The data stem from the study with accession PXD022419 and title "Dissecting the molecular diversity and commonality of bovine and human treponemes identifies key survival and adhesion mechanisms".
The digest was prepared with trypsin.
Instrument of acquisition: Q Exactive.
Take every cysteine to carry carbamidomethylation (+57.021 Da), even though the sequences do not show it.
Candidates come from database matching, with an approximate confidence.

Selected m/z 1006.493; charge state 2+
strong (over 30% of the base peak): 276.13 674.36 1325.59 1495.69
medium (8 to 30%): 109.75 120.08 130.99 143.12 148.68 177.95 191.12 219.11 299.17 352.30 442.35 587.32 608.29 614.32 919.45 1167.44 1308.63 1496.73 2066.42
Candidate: AFGLQGIGSFDNMPGMITR
Match confidence: 90%
Molecular formula: C88H138N24O26S2 | Calculated mass: 2010.9656 Da | Bonds covered: 6 of 18 | Protein match: TonB-dependent receptor (HMPREF9195_01550, A0AA87NL83)
Interpreted peaks:
y6 674.36
y8 919.45
y12 1325.59
y14 1495.69
b2 219.11
b3 276.13
a2 191.12
int. GLQ 299.17
immonium F 120.08